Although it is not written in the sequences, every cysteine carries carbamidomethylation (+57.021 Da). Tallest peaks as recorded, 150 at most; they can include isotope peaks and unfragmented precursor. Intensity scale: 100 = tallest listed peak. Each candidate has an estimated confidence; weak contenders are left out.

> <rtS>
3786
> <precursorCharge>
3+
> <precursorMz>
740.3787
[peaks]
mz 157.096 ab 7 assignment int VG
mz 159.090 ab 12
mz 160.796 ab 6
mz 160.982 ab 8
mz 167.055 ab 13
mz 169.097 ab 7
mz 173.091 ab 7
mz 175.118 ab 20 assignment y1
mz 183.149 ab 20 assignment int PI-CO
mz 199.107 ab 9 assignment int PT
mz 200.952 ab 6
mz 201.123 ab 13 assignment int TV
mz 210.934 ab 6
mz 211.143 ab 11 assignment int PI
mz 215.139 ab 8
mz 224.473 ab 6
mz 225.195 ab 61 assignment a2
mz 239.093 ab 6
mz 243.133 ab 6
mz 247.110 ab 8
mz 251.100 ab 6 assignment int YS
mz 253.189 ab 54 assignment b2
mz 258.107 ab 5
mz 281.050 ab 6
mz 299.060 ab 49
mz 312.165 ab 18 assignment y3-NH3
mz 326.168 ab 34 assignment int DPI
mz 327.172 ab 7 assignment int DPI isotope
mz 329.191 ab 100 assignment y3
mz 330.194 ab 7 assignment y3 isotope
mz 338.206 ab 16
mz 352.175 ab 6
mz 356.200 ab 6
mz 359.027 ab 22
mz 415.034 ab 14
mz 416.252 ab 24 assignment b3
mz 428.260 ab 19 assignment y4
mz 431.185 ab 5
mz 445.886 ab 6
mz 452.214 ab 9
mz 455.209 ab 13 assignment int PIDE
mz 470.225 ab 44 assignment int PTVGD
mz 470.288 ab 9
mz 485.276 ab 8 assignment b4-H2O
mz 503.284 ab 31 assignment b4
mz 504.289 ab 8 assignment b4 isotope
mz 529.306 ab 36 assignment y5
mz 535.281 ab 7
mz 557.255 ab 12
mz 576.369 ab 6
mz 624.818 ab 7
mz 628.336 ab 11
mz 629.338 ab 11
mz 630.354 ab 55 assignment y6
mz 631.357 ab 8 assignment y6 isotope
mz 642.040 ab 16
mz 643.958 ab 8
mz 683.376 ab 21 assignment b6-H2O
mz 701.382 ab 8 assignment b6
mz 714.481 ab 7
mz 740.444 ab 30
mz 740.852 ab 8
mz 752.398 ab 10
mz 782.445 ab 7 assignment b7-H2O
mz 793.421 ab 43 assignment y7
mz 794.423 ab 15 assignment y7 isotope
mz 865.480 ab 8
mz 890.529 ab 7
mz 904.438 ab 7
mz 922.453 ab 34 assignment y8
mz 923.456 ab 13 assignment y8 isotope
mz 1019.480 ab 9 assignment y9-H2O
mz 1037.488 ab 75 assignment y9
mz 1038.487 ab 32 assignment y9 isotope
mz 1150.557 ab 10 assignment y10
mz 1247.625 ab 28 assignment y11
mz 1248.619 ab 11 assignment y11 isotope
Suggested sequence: (+26)-IIYSPTVGDPIDEYTTVPGR (prob. 0.85) / something unlisted (prob. 0.15)
PTMs: an acetaldehyde adduct on the N-terminus | Mass error: -0.7 ppm | Intensity explained: 69% | Backbone bonds with an ion: 14 of 19 | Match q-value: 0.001

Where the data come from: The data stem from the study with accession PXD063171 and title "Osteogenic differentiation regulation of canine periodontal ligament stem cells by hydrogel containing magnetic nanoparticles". The sample was sourced from Canis lupus lupus. Sample details: material: periodontal ligament stem cells. Proteolytic enzyme: trypsin. Instrument: Q Exactive.